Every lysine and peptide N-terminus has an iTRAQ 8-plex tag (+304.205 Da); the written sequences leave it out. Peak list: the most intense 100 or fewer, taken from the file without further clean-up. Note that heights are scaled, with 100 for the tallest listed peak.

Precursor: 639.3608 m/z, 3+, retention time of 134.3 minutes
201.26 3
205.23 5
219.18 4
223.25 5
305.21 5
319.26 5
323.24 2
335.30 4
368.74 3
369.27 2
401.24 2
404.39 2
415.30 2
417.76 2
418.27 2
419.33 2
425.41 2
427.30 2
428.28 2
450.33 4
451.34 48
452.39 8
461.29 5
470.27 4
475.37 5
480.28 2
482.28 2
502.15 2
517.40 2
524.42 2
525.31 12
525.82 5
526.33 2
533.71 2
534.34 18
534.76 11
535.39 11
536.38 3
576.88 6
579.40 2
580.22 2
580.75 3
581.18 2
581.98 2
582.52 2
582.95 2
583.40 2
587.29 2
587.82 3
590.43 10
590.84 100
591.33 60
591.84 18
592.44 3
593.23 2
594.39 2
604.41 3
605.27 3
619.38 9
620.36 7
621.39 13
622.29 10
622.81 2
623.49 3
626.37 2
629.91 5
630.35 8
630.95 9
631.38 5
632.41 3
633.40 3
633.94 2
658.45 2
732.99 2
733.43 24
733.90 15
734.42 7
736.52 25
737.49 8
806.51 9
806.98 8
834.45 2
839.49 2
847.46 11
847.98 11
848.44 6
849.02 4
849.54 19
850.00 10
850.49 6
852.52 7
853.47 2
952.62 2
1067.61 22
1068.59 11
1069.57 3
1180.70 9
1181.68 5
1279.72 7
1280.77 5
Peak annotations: 451.34 [y1], 319.26 [y2++], 736.52 [y3], 849.54 [y4], 475.37 [b2], 604.41 [b3], 852.52 [b5], 470.27 [b6++], 1067.61 [b7], 534.34 [b7++], 1180.70 [b8], 590.84 [b8++], 1279.72 [b9], 733.43 [b10++], 619.38 [y2-H2O], 525.31 [b7-H2O++], 452.39 [y1 isotope], 737.49 [y3 isotope], 853.47 [b5 isotope], 1068.59 [b7 isotope], 1181.68 [b8 isotope], 1280.77 [b9 isotope]
Assignment: GLETFSQLVWK (almost certain)
Theoretical neutral mass: 1915.1029 Da | Mass error: -22.0 ppm | Explained intensity: 47% | Bonds covered: 8 of 10 | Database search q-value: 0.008 | Protein match: Beta-hexosaminidase subunit alpha (Hexa, Q641X3) | Order not fixed by the main ion series: G1-L2, T4-F5

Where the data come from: Sample: Rattus norvegicus. The sample: strain: Sprague Dawley; material: primary neonatal cardiomyocytes; treatment: anti-Flag immunoprecipitation; medium: DMEM/F12 with 10% fetal bovine serum; mixed conditions: 3 Flag-MEF2A transfected and 3 non-transfected control IPs. Protease: trypsin. Setup: Orbitrap Fusion, CID. Fragment m/z values are accurate only to about 0.5.